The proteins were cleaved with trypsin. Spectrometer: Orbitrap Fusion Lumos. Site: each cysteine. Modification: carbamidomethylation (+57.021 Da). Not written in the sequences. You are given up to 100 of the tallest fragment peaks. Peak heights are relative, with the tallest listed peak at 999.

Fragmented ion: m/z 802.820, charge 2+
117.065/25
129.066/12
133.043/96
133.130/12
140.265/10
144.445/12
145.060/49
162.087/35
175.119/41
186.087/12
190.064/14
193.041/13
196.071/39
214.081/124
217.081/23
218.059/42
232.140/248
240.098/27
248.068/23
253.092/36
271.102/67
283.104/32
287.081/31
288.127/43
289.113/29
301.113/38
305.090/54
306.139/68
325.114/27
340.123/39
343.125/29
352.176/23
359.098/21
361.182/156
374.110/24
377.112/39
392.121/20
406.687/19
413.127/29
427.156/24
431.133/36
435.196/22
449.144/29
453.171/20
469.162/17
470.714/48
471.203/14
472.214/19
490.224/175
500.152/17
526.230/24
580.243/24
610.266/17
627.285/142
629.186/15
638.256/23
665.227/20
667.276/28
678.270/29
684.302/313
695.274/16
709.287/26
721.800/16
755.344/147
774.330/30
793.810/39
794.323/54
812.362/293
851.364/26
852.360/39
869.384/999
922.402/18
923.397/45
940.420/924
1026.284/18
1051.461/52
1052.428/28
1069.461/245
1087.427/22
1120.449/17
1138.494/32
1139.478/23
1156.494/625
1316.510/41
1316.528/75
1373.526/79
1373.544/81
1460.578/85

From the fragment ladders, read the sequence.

Precursor at m/z 802.820 and 2+, hence neutral mass 1603.625 Da.

y series read C-terminus first; origin at water plus a proton (19.018):
y1 175.119: +156.101 = R
y2 232.140: +57.021 = G
y3 361.182: +129.042 = E
y4 490.224: +129.042 = E
y5 627.285: +137.061 = H
y6 684.302: +57.017 = G
y7 755.344: +71.042 = A
y8 812.362: +57.018 = G
y9 869.384: +57.022 = G
y10 940.420: +71.036 = A
y11 1069.461: +129.041 = E
y12 1156.494: +87.033 = S
y13 1316.528: +160.034 = C(+57.02)
y14 1373.544: +57.016 = G
y15 1460.578: +87.034 = S
Delta (MH+ - last y): 144.05 = a gap, perhaps G + S

The b ladder begins at 1.007 (a proton) and is read from the N-terminus:
b2 145.060: +144.053 = a gap, perhaps G + S
b4 289.113: +144.053 = a gap, perhaps G + S
b5 449.144: +160.031 = C(+57.02)

The steps fix <gap 144.053>SGCSEAGGAGHEEGR, where a mass stands for residues that they leave open.

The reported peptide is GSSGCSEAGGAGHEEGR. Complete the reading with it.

144.053 Da is GS, whose residues add up to 144.053.
Its calculated mass is 1603.628 Da, and the precursor gives 1603.625.

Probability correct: 0.99
Ions assigned: 117.065 = a(2), 129.066 = int AG, 133.043 = imm C(cam), 145.060 = b(2), 175.119 = y(1), 186.087 = int AGG, 190.064 = int GC-CO, 214.081 = b(3)-H2O, 217.081 = int SE, 218.059 = int GC, 232.140 = y(2), 248.068 = int CS, 271.102 = b(4)-H2O, 287.081 = int SGC-H2O, 289.113 = b(4), 305.090 = int SGC, 359.098 = int CSE-H2O, 361.182 = y(3), 377.112 = int CSE, 392.121 = int SSGC, 406.687 = y(8) 2+, 431.133 = b(5)-H2O, 435.196 = y(9) 2+, 449.144 = b(5), 453.171 = int GHEE, 470.714 = y(10) 2+, 472.214 = y(4)-H2O, 490.224 = y(4), 526.230 = y(11)-H2O 2+, 627.285 = y(5), 667.276 = y(6)-NH3, 678.270 = y(14)-H2O 2+, 684.302 = y(6), 755.344 = y(7), 793.810 = parent-H2O 2+, 812.362 = y(8), 852.360 = y(9)-NH3, 869.384 = y(9), 922.402 = y(10)-H2O, 923.397 = y(10)-NH3, 940.420 = y(10), 1051.461 = y(11)-H2O, 1052.428 = y(11)-NH3, 1069.461 = y(11), 1138.494 = y(12)-H2O, 1139.478 = y(12)-NH3, 1156.494 = y(12), 1316.528 = y(13), 1373.544 = y(14), 1460.578 = y(15)